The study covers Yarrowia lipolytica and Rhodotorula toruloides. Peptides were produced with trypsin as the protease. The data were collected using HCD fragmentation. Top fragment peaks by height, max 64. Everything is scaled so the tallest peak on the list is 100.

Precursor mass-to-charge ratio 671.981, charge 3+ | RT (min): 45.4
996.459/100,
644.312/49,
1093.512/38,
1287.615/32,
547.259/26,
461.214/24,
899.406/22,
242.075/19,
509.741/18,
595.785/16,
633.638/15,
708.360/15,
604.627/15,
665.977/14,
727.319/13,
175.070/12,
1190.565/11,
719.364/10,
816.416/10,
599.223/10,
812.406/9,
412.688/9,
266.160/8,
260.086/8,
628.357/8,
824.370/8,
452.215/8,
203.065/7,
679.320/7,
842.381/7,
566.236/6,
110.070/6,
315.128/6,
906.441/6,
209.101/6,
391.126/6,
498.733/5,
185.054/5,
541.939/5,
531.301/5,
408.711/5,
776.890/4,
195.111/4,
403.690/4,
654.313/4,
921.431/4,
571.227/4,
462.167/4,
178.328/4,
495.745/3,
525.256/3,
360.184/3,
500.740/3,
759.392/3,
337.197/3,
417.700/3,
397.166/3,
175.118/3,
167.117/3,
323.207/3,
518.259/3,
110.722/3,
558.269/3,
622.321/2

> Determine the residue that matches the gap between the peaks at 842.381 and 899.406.
Observed difference: 57.025. Matching residue: glycine (G). Residue mass: 57.021.

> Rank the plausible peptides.
1) DSGMAHKPPPPGYIC(nem)YR - very high, 99%

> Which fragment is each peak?
imm(H) at 110.070 | PP-CO internal at 167.117 | a2 at 175.070 | y1 at 175.118 | b2-H2O at 185.054 | PP internal at 195.111 | b2 at 203.065 | AH internal at 209.101 | b3-H2O at 242.075 | b3 at 260.086 | HK internal at 266.160 | KPP internal at 323.207 | AHK internal at 337.197 | b4 at 391.126 | GMAH internal at 397.166 | b8^2+ at 412.688 | b9^2+ at 461.214 | b5 at 462.167 | y7^2+ at 498.733 | b10-H2O^2+ at 500.740 | b10^2+ at 509.741 | y8^2+ at 547.259 | b11^2+ at 558.269 | y3 at 566.236 | a6 at 571.227 | y9^2+ at 595.785 | b6 at 599.223 | y15^3+ at 604.627 | y16^3+ at 633.638 | y10^2+ at 644.312 | p-H2O^3+ at 665.977 | y4 at 679.320 | y11^2+ at 708.360 | b7 at 727.319 | y12^2+ at 776.890 | y13^2+ at 812.406 | b8 at 824.370 | y5 at 842.381 | y6 at 899.406 | y15^2+ at 906.441 | b9 at 921.431 | y7 at 996.459 | y8 at 1093.512 | y9 at 1190.565 | y10 at 1287.615